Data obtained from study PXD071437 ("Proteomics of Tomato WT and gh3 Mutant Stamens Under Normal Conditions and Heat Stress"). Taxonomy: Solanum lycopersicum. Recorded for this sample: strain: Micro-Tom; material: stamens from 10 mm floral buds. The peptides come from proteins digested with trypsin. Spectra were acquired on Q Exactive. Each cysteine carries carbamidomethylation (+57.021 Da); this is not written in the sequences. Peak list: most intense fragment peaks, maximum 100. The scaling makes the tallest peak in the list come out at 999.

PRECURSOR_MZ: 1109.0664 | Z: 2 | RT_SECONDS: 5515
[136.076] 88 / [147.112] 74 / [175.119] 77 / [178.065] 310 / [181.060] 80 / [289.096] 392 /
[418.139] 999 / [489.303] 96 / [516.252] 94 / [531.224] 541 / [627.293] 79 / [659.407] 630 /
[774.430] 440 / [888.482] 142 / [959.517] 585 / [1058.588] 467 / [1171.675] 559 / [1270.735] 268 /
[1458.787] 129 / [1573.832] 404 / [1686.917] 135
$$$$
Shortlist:
1. CQELIDGMVLVANDGISAAIK, probability 0.99
Modifications: only the fixed ones
Molecular formula: C94H161N25O32S2
Monoisotopic mass: 2216.1181 Da
Error: +0.1 ppm
Species: Solanum lycopersicum
Ion assignments:
- 147.112: y1
- 489.303: y5
- 659.407: y7
- 774.430: y8
- 888.482: y9
- 959.517: y10
- 1058.588: y11
- 1171.675: y12
- 1270.735: y13
- 1458.787: y15
- 1573.832: y16
- 1686.917: y17
- 289.096: b2
- 418.139: b3
- 531.224: b4
- 627.293: b5-NH3